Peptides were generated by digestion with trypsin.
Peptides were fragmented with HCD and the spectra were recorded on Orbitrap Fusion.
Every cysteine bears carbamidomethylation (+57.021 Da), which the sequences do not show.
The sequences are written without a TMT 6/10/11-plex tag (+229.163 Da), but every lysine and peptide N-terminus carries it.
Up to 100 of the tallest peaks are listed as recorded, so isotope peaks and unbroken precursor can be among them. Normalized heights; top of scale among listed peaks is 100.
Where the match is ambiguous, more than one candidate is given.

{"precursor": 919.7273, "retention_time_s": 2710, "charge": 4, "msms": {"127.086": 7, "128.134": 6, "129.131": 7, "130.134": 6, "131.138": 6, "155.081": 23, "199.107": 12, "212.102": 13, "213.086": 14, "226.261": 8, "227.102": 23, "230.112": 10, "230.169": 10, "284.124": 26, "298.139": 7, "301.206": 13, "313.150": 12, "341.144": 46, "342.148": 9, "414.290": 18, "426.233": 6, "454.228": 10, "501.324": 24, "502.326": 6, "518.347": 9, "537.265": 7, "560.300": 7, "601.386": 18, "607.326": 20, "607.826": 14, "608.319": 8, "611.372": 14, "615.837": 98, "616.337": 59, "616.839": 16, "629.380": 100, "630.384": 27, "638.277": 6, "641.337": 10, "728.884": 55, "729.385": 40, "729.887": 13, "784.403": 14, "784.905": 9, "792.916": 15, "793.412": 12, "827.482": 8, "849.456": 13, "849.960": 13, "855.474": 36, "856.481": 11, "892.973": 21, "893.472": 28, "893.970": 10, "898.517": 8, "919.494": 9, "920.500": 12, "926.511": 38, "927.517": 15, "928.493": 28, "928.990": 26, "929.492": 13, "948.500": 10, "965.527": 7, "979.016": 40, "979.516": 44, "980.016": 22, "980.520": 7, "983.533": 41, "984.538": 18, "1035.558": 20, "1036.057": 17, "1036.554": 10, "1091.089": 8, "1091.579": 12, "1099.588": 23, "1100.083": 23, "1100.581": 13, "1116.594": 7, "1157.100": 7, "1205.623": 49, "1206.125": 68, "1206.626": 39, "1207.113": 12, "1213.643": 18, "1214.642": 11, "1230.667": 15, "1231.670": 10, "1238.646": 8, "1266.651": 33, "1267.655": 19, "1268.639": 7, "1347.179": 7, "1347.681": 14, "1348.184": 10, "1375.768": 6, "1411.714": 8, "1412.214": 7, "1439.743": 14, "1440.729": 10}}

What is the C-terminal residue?
R (arginine).

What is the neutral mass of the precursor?
3674.880 Da [(m/z − 1.00728) × 4].

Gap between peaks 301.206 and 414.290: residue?
That is a gap of 113.084, so it matches leucine or isoleucine (L/I) (residue mass 113.084).

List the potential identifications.
ALSQPEAGPGEPDQLTASLQPEPPAPARPSAGGPR [99%]

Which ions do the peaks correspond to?
int GP-CO = 127.086; reporter = 128.134; reporter = 129.131; reporter = 130.134; reporter = 131.138; int GP = 155.081; int PE-CO = 199.107; int GPG = 212.102; int PD = 213.086; int PE = 227.102; cleaved tag = 230.169; int PGE = 284.124; int PEA = 298.139; b(1) = 301.206; int SQP = 313.150; int PDQ = 341.144; int PDQ M+1 = 342.148; b(2) = 414.290; int LSQP = 426.233; int PDQL = 454.228; b(3) = 501.324; b(3) M+1 = 502.326; a(4) = 601.386; y(13)-NH3++ = 607.326; y(13)-NH3++ M+1 = 607.826; b(4)-H2O = 611.372; y(13)++ = 615.837; y(13)++ M+1 = 616.337; y(13)++ M+2 = 616.839; b(4) = 629.380; b(4) M+1 = 630.384; y(7) = 641.337; y(15)++ = 728.884; y(15)++ M+1 = 729.385; y(15)++ M+2 = 729.887; y(16)-NH3++ = 784.403; y(16)-NH3++ M+1 = 784.905; y(16)++ = 792.916; y(16)++ M+1 = 793.412; a(6) = 827.482; y(17)++ = 849.456; y(17)++ M+1 = 849.960; b(6) = 855.474; b(6) M+1 = 856.481; y(18)++ = 892.973; y(18)++ M+1 = 893.472; y(18)++ M+2 = 893.970; a(7) = 898.517; b(7) = 926.511; b(7) M+1 = 927.517; y(19)++ = 928.493; y(19)++ M+1 = 928.990; y(19)++ M+2 = 929.492; y(10)-NH3 = 948.500; y(10) = 965.527; y(20)++ = 979.016; y(20)++ M+1 = 979.516; y(20)++ M+2 = 980.016; y(20)++ M+3 = 980.520; b(8) = 983.533; b(8) M+1 = 984.538; y(21)++ = 1035.558; y(21)++ M+1 = 1036.057; y(21)++ M+2 = 1036.554; y(22)++ = 1099.588; y(22)++ M+1 = 1100.083; y(22)++ M+2 = 1100.581; y(12)-NH3 = 1116.594; y(23)++ = 1157.100; y(24)++ = 1205.623; y(24)++ M+1 = 1206.125; y(24)++ M+2 = 1206.626; y(13)-NH3 = 1213.643; y(13)-NH3 M+1 = 1214.642; y(13) = 1230.667; y(13) M+1 = 1231.670; b(11) = 1266.651; b(11) M+1 = 1267.655; y(27)++ = 1347.179; y(27)++ M+1 = 1347.681; y(27)++ M+2 = 1348.184; y(15)-NH3 = 1439.743

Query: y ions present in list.
y7, y10, y13, y15, y16, y17, y18, y19, y20, y21, y22, y23, y24 and y27.

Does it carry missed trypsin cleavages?
Zero missed sites.

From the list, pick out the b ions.
b1, b2, b3, b4, b6, b7, b8 and b11.